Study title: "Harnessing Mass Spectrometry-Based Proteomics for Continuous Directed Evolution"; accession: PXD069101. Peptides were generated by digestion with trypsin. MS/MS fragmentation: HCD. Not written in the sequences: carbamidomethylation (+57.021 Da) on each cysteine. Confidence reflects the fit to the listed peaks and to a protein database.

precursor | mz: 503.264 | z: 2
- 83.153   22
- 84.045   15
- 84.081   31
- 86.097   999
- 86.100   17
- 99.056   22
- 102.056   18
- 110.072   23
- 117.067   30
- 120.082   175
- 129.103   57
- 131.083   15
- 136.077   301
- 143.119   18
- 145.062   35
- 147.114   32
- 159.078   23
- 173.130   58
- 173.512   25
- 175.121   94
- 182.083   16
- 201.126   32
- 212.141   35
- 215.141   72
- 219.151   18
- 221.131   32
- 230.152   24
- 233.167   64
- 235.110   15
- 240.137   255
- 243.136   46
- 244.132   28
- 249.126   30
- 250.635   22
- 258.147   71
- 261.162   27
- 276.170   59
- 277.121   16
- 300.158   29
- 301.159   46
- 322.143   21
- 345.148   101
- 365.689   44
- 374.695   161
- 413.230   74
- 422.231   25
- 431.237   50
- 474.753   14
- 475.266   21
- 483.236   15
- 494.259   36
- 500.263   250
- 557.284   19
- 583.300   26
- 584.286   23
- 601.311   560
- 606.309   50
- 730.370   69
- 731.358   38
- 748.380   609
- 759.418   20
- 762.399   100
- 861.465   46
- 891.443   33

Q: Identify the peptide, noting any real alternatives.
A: GSIFTSHTR (confidence 0.99)

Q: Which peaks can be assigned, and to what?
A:
86.097,imm(L/I)
748.380,y6
601.311,y5
240.137,b3-H2O
500.263,y4
120.082,imm(F)
374.695,y6(2+)
175.121,y1
413.230,y3
258.147,b3
730.370,y6-H2O
233.167,int IF-CO
276.170,y2
173.130,int SI-CO
431.237,y7(2+)
861.465,y7
301.159,y5(2+)
365.689,y6-H2O(2+)
731.358,y6-NH3
494.259,prec-H2O(2+)
145.062,b2
221.131,int FT-CO
201.126,int SI
117.067,a2
249.126,int FT
261.162,int IF
583.300,y5-H2O
422.231,y7-H2O(2+)
230.152,a3
584.286,y5-NH3
110.072,imm(H)
250.635,y4(2+)
483.236,y4-NH3
474.753,y8(2+)

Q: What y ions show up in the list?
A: y1, y2, y3, y4, y5, y6, y7 and y8.

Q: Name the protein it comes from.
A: Large ribosomal subunit protein uL2B (RPL2B, P0CX46), residues 13 to 21.

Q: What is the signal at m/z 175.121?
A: m/z 175.121 corresponds to y1, i.e. the last residue (R), charge 1+.

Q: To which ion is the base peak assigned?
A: m/z 86.097 is imm(L/I): the immonium ion of leucine or isoleucine.